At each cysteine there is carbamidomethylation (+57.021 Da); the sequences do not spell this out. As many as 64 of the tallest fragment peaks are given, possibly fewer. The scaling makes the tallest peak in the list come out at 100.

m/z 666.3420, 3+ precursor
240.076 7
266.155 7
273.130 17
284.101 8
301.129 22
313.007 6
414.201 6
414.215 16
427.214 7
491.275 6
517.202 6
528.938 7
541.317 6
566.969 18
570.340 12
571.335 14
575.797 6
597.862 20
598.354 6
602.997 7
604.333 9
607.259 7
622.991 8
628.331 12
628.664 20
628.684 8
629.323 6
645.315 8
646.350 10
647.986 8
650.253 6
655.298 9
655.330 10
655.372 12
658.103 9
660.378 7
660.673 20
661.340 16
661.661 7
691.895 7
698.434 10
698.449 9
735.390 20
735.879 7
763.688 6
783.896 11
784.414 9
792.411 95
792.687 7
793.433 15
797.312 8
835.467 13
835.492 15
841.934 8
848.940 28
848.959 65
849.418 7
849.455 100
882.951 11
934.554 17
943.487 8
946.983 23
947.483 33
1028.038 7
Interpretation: NWLNCDLFVHKPINAR [0.99]
PTMs: only the fixed ones; Monoisotopic mass: 1996.0101 Da; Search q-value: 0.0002; Protein match: Response regulator (NEF87_001210, A0ABY6HN35); Organism: Candidatus Lokiarchaeum; Observed mass: 1996.004 Da; Order not shown by the fragments: P12-R16
Marked peaks: y5 at 570.340, y6 at 698.434, y7 at 835.492, y8 at 934.554, y9²⁺ at 541.317, y10²⁺ at 597.862, y11²⁺ at 655.372, y12²⁺ at 735.390, y13²⁺ at 792.411, y14²⁺ at 848.959, y15³⁺ at 628.331, b2 at 301.129, b3 at 414.215, y13-NH3²⁺ at 783.896, b2-NH3 at 284.101, precursor-NH3³⁺ at 660.673, y15³⁺ M+1 at 628.664, y14²⁺ M+1 at 849.455

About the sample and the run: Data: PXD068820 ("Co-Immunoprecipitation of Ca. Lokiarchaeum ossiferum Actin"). The sample was sourced from Candidatus Lokiarchaeum ossiferum. The study asks which proteins interact with the archaeal actin homologue (Lokiactin) in the Asgard archaeon Candidatus Lokiarchaeum ossiferum, as part of work on actin-dependent protrusion dynamics and crawling motility. Formaldehyde-crosslinked enrichment cultures were lysed, and Lokiactin complexes were immunoprecipitated with an anti-Lokiactin antibody, with IgG beads as the negative control, in replicate pull-downs. The sample: material: formaldehyde-crosslinked cell lysate; treatment: IgG beads (control); extract: immunoprecipitation, on-bead digest. The protease used was trypsin. The mass spectrometer was timsTOF HT.